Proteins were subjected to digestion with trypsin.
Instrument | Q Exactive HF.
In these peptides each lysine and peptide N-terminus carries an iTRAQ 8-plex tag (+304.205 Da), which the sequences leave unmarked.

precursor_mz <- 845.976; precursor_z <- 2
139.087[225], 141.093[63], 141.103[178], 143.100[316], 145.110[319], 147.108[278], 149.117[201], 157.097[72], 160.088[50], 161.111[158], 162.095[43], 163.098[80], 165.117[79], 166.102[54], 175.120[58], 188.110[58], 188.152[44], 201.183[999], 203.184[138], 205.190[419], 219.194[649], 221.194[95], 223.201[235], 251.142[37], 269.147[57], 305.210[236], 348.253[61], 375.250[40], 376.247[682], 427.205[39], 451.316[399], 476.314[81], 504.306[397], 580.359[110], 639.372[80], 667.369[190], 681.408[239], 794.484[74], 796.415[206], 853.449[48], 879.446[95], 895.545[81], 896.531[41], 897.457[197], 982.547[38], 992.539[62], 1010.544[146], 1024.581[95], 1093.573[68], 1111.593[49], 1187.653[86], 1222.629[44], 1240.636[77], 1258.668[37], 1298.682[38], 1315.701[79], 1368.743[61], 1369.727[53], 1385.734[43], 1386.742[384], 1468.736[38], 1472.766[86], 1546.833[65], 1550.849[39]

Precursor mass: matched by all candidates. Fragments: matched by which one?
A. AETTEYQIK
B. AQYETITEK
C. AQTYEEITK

B; AQYETITEK. The b and y ions that match come to 4 for A, 16 for B and 8 for C.

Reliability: 99%
What each peak is:
- 451.316: y1
- 580.359: y2
- 681.408: y3
- 794.484: y4
- 895.545: y5
- 1024.581: y6
- 1187.653: y7
- 1315.701: y8
- 376.247: b1
- 504.306: b2
- 667.369: b3
- 796.415: b4
- 897.457: b5
- 1010.544: b6
- 1111.593: b7
- 1240.636: b8
- 1298.682: y8-17
- 879.446: b5-18
- 992.539: b6-18
- 1093.573: b7-18
- 1222.629: b8-18
- 348.253: a1
- 476.314: a2
- 639.372: a3
- 982.547: a6
- 305.210: whole tag